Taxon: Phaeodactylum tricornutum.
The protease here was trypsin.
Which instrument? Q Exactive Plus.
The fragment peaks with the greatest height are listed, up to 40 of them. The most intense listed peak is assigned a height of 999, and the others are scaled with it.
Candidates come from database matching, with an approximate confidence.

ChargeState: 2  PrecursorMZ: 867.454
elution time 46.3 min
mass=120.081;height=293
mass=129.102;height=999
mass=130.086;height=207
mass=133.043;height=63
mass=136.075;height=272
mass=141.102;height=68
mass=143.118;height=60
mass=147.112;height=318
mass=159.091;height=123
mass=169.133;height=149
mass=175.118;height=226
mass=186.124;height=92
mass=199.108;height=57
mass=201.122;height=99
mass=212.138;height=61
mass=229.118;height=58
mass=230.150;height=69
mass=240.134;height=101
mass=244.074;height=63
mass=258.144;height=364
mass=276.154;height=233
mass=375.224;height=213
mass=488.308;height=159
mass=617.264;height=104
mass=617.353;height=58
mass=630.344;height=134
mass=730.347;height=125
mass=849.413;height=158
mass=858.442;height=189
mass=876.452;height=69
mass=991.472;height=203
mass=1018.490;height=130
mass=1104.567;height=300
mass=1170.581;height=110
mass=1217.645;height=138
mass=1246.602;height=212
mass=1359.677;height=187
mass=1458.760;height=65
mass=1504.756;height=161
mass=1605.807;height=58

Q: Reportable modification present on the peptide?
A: Yes, the peptide carries carbamidomethylation on C9.

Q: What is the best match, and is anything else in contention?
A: KTTGEILDC[Carbamidomethyl]VELVEK (confidence 99%)

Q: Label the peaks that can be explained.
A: y1-H2O at 129.10; y2-H2O at 258.14; y1 at 147.11; y9 at 1104.57; y2 at 276.15; y3 at 375.22; b11 at 1246.60; y1-NH3 at 130.09; y8 at 991.47; b8 at 858.44; b12 at 1359.68; y13 at 1504.76; y4 at 488.31; y10 at 1217.65; b6 at 630.34; b9 at 1018.49; int(LD-CO) at 201.12; b2 at 230.15; y7 at 876.45; b13 at 1458.76; C(cam) immonium at 133.04; b2-H2O at 212.14; y14 at 1605.81; int(LD) at 229.12; y5 at 617.35